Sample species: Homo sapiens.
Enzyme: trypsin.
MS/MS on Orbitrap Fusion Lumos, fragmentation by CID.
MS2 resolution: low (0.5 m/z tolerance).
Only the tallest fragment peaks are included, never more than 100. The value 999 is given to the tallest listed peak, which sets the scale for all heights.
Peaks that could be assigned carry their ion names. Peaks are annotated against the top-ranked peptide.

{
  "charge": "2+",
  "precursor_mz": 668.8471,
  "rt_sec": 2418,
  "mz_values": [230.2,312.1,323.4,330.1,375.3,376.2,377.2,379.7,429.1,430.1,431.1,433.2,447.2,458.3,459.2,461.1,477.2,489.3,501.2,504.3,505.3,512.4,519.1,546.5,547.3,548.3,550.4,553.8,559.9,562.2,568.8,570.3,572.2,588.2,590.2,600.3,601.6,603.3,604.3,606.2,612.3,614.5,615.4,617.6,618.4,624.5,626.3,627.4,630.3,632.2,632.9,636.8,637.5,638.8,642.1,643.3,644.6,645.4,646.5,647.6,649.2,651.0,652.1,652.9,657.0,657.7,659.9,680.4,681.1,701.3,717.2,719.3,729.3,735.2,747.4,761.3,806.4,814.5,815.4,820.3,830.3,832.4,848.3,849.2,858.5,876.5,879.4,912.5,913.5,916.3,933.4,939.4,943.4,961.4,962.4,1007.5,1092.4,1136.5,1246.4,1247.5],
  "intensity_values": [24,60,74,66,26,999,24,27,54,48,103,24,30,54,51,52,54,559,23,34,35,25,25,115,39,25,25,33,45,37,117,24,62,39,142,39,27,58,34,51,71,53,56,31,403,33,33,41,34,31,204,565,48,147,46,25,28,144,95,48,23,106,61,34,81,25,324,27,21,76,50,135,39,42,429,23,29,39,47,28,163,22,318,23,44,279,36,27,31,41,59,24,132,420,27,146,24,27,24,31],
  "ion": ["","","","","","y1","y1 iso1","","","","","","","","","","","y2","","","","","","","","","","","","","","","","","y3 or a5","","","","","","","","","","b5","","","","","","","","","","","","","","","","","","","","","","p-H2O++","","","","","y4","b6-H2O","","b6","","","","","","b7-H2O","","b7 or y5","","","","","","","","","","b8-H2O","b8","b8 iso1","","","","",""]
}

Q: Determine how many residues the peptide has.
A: Residues: 9.

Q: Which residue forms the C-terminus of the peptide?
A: That is lysine (K).

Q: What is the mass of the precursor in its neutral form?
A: 1335.680 Da, which is the difference m/z − 1.00728 multiplied by 2.

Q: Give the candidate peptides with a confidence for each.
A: [Acetyl]-M[Oxidation]AEVEETLK[TMT6plex]
Probability: 95%

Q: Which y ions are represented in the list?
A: y1, y2 and y4.